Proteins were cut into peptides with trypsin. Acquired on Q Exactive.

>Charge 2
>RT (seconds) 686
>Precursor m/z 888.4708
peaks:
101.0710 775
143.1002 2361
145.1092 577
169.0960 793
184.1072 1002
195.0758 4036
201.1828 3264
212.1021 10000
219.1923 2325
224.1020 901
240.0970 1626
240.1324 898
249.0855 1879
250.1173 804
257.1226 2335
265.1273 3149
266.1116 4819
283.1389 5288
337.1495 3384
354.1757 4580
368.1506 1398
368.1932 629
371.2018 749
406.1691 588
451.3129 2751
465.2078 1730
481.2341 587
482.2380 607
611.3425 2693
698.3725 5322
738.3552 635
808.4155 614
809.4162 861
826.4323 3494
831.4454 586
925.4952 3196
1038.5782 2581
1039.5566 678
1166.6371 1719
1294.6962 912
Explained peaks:
mz,ion
451.3129,y1 +K[+304.2054]
611.3425,y2 +C[+57.0215]
698.3725,y3 +S
826.4323,y4 +Q
925.4952,y5 +V
1038.5782,y6 +L
1166.6371,y7 +Q
1294.6962,y8 +Q
831.4454,y12^2+
212.1021,b2 +NP
283.1389,b3 +A
354.1757,b4 +A
482.2380,b5 +Q
738.3552,b7 +QQ
808.4155,y4-H2O
809.4162,y4-NH3
195.0758,b2-NH3
265.1273,b3-H2O
266.1116,b3-NH3
337.1495,b4-NH3
465.2078,b5-NH3
184.1072,a2
169.0960,int(PA)
240.1324,int(PAA)
257.1226,int(QQ)
101.0710,imm. Q
Candidate peptides:
- NPAAQQQLVQSC[+57.0215]K[+304.2054] (confidence 0.99)
Monoisotopic mass: 1774.9303 Da | Intensity explained: 79% | Backbone bonds with an ion: 12 of 12 | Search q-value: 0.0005 | Residues the ladder does not order: none